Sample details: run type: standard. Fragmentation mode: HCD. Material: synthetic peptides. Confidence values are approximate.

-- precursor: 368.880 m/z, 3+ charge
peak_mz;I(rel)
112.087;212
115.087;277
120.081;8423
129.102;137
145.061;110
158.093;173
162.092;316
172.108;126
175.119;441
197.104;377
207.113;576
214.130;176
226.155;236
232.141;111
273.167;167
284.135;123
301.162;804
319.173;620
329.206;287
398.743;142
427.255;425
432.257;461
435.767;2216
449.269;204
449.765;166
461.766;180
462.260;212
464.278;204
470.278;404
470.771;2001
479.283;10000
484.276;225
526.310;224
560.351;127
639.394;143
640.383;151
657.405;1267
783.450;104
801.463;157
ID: FSGRPKLSGR
Confidence: confident, 99%
Modifications: none
Elemental formula: C48H81N17O13
Monoisotopic mass: 1103.6200 Da
Explained intensity: 90%
Measured neutral mass: 1103.618 Da
Stretches of unproven order: G3-R4
Assigned peaks: imm(R-NH3) = 112.087 | imm(F) = 120.081 | SG internal = 145.061 | y1-NH3 = 158.093 | y1 = 175.119 | a2 = 207.113 | y2-H2O = 214.130 | PK internal = 226.155 | y2 = 232.141 | y3-H2O = 301.162 | y3 = 319.173 | y6++ = 329.206 | y7-NH3++ = 398.743 | y8-NH3++ = 427.255 | y4 = 432.257 | y8++ = 435.767 | y9-H2O++ = 470.278 | y9-NH3++ = 470.771 | y9++ = 479.283 | y5 = 560.351 | y6-H2O = 639.394 | y6-NH3 = 640.383 | y6 = 657.405